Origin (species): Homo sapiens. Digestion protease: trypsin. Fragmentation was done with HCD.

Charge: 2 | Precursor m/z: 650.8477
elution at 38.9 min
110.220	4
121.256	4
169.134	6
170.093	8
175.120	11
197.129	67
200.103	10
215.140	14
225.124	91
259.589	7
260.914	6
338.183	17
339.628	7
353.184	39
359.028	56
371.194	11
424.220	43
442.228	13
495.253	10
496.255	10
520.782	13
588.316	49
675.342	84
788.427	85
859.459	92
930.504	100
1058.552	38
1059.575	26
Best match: [Acetyl]-SLQAALSGNLER
Confidence: 0.99
Elemental formula: C54H93N17O20; Bond coverage: 7 of 11; Species: Homo sapiens; Neutral mass: 1299.681 Da; Order taken from the database: S1-L2, G8-E11
Assigned peaks: y1 (175.120), y5 (588.316), y6 (675.342), y7 (788.427), y8 (859.459), y9 (930.504), y10 (1058.552), b3 (371.194), b4 (442.228), y10-18(2+) (520.782), b2-18 (225.124), b3-18 (353.184), b4-18 (424.220), b5-18 (495.253), a2 (215.140), internal QA (200.103)